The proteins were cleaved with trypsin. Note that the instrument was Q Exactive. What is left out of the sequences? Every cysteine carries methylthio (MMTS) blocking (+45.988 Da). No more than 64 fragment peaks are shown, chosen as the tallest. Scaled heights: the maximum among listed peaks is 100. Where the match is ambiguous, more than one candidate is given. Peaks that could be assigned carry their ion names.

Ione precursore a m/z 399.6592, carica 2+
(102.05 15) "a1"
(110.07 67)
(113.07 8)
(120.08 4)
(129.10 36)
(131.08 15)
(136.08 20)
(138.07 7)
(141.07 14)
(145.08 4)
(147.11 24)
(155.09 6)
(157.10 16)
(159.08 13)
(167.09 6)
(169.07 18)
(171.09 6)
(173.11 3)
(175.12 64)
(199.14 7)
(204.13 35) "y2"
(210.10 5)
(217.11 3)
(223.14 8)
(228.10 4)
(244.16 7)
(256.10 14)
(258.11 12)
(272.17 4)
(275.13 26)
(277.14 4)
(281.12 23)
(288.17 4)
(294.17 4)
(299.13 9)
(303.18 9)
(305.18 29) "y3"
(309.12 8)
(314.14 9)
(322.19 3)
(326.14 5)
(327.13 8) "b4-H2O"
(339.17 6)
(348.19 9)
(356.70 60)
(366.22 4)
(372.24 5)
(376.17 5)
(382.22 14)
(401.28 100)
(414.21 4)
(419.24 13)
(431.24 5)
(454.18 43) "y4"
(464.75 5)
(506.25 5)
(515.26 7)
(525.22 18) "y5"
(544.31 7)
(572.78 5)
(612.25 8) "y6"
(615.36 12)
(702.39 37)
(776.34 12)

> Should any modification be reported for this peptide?
None.

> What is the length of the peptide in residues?
8 residues in total.

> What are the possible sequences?
EGSACTGK
Confidence in the match: 99%

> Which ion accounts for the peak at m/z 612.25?
The peak at m/z 612.25 comes from y6, that is, the last 6 residues (SACTGK), charge 1+.

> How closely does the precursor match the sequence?
Error in ppm: -1.2 (calculated m/z 399.6597).

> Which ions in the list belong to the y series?
y2, y3, y4, y5 and y6.